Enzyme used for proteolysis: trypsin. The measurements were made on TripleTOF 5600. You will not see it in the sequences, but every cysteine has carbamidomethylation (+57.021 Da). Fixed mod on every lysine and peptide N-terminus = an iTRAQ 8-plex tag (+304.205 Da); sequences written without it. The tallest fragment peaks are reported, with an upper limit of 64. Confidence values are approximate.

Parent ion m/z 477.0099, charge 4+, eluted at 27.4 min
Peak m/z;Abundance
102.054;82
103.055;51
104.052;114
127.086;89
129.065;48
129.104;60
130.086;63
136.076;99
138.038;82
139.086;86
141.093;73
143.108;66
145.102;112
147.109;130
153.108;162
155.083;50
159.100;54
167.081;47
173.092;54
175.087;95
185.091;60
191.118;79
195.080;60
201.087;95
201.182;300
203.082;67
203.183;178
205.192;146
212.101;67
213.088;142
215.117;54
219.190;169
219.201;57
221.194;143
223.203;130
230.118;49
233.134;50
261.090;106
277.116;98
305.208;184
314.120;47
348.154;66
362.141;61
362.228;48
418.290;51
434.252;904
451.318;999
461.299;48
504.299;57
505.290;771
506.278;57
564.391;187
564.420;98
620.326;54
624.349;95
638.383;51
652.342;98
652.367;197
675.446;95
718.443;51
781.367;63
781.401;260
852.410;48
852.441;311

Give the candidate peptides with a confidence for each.
- EAFEAMETQLK [0.99]

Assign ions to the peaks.
102.054 = immonium E, 104.052 = immonium M, 173.092 = int(EA-CO), 201.087 = int(EA), 261.090 = int(ME), 277.116 = int(FE), 348.154 = int(AFE), 434.252 = b1, 451.318 = y1, 505.290 = b2, 652.367 = b3, 781.401 = b4, 852.441 = b5

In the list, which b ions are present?
b1, b2, b3, b4 and b5.